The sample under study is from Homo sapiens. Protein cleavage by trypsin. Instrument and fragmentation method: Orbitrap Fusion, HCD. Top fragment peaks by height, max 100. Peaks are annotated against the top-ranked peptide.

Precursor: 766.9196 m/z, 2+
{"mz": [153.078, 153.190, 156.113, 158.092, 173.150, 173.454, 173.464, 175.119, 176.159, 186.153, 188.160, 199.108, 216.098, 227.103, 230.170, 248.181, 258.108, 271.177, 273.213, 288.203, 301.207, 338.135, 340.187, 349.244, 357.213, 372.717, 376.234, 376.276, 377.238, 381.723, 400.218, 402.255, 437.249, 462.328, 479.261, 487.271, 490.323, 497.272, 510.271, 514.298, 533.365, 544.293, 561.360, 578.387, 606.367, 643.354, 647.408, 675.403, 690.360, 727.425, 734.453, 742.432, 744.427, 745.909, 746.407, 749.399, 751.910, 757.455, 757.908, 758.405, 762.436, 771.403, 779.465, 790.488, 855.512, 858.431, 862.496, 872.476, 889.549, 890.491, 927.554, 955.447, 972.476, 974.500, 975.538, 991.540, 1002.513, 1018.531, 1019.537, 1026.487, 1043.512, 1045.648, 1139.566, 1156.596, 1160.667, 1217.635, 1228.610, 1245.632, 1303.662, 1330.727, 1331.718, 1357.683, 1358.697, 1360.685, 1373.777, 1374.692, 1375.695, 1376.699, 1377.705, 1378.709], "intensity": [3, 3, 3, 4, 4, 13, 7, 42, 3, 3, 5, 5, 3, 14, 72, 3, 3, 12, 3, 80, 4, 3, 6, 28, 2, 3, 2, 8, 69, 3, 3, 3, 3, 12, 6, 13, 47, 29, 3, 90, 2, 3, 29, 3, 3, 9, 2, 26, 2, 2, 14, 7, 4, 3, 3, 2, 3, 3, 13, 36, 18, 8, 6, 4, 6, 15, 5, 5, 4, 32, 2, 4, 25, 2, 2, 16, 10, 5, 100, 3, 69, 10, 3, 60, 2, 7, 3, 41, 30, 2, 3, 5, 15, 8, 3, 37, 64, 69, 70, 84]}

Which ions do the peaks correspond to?
ion	m/z
y1 +R	175.12
y2 +I	288.20
y4 +PE	514.30
y6 +QE	771.40
y7 +S	858.43
y8 +N	972.48
y9 +A	1043.51
y10 +I	1156.60
b1 +(+229.16)-F	377.24
b2 +I	490.32
b3 +A	561.36
b4 +N	675.40
b5 +S	762.44
b6 +Q	890.49
b7 +E	1019.54
b9 +PE	1245.63
y1-NH3	158.09
y2-NH3	271.18
y3-NH3	400.22
y4-NH3	497.27
y8-NH3	955.45
y9-NH3	1026.49
y10-NH3	1139.57
b5-H2O	744.43
b6-H2O	872.48
b7-NH3	1002.51
b9-NH3	1228.61
a1	349.24
a2	462.33
a3	533.37
a4	647.41
a6	862.50
a7	991.54
a9	1217.64
p-H2O²⁺	757.91
p-NH3²⁺	758.41
internal EP-CO	199.11
internal SQ	216.10
internal EP	227.10
internal QE	258.11
internal PEI	340.19
cleaved tag	230.17

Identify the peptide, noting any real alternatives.
(+229.16)-FIANSQEPEIR
Confidence: 0.99

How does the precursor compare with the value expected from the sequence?
Referenced to the computed m/z of 766.9171, the error is +3.2 ppm.

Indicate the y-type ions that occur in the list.
y1, y2, y4, y6, y7, y8, y9 and y10.